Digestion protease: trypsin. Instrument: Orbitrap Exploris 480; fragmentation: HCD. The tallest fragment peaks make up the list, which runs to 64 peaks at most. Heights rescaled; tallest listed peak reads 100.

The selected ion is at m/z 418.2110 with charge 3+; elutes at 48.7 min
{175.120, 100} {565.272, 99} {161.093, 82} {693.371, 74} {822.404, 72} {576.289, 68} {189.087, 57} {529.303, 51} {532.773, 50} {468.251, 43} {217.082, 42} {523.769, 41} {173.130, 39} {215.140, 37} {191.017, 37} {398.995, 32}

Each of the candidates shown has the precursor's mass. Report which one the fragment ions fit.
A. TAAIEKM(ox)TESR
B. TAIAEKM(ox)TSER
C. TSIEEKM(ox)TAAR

C, sequence TSIEEKM(ox)TAAR. b and y ions matched to peaks: 2 for A, 2 for B and 7 for C.

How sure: 0.99
Assignments: 161.093 a2, 175.120 y1, 189.087 b2, 523.769 y9-H2O++, 532.773 y9++, 565.272 y5, 576.289 y10++, 693.371 y6, 822.404 y7